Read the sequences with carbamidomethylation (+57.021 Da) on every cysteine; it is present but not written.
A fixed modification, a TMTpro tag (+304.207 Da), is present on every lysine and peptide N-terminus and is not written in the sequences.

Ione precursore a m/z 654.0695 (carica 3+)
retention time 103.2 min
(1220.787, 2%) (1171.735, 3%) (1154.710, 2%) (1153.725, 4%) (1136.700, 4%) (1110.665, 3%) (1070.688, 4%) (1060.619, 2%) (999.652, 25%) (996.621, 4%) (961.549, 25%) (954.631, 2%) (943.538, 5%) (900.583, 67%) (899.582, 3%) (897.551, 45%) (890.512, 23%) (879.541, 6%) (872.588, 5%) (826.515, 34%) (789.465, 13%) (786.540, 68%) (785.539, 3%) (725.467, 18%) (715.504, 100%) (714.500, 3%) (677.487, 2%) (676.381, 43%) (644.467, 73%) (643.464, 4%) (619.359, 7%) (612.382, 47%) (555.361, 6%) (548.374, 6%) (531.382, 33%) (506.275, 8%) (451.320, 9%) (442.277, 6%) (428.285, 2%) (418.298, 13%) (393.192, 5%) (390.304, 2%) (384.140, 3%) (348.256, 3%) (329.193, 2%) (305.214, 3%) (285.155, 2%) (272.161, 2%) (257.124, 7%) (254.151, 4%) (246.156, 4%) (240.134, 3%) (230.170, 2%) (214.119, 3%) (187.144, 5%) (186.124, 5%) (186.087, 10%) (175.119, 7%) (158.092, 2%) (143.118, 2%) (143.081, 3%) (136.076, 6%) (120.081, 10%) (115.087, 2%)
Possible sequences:
- LLLAANVATLGLLM[Oxidation]AR (prob. 0.99)
Mods: oxidation on M14 | Chemical formula: C82[13C]7H159N21[15N]2O23S | Monoisotopic mass: 1959.1875 Da | Mass error: -0.4 ppm | Matched intensity: 91% | Bond coverage: 15 of 15 | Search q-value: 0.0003 | Protein: Neurochondrin (Ncdn, O35095) | Species: Rattus norvegicus | Measured neutral mass: 1959.187 Da | Residues whose order the peaks leave open: none
Marked peaks:
(1220.787, 2%)(none) (1171.735, 3%)(b9) (1154.710, 2%)(b9-NH3) (1153.725, 4%)(b9-H2O) (1136.700, 4%)(none) (1110.665, 3%)(y11-CH4SO) (1070.688, 4%)(b8) (1060.619, 2%)(y10) (999.652, 25%)(b7) (996.621, 4%)(y10-CH4SO) (961.549, 25%)(y9) (954.631, 2%)(none) (943.538, 5%)(y9-H2O) (900.583, 67%)(b6) (899.582, 3%)(none) (897.551, 45%)(y9-CH4SO) (890.512, 23%)(y8) (879.541, 6%)(none) (872.588, 5%)(a6) (826.515, 34%)(y8-CH4SO) (789.465, 13%)(y7) (786.540, 68%)(b5) (785.539, 3%)(none) (725.467, 18%)(y7-CH4SO) (715.504, 100%)(b4) (714.500, 3%)(none) (677.487, 2%)(none) (676.381, 43%)(y6) (644.467, 73%)(b3) (643.464, 4%)(none) (619.359, 7%)(y5) (612.382, 47%)(y6-CH4SO) (555.361, 6%)(y5-CH4SO) (548.374, 6%)(none) (531.382, 33%)(b2) (506.275, 8%)(y4) (451.320, 9%)(none) (442.277, 6%)(y4-CH4SO) (428.285, 2%)(none) (418.298, 13%)(b1) (393.192, 5%)(y3) (390.304, 2%)(a1) (384.140, 3%)(none) (348.256, 3%)(none) (329.193, 2%)(y3-CH4SO) (305.214, 3%)(whole tag) (285.155, 2%)(int ANV) (272.161, 2%)(int VAT) (257.124, 7%)(int AAN) (254.151, 4%)(int VAT-H2O) (246.156, 4%)(y2) (240.134, 3%)(none) (230.170, 2%)(none) (214.119, 3%)(int NV) (187.144, 5%)(none) (186.124, 5%)(int NV-CO) (186.087, 10%)(int AN) (175.119, 7%)(y1) (158.092, 2%)(y1-NH3) (143.118, 2%)(none) (143.081, 3%)(int AA) (136.076, 6%)(none) (120.081, 10%)(none) (115.087, 2%)(int AA-CO)

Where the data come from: The origin of the sample is Rattus norvegicus. The sample: material: hippocampus; time: young adult (8 weeks old at start); tmt mix: ethanol gavage and water gavage rats; fraction: 20. Digestion of the proteins employed trypsin. The instrument was Q Exactive HF.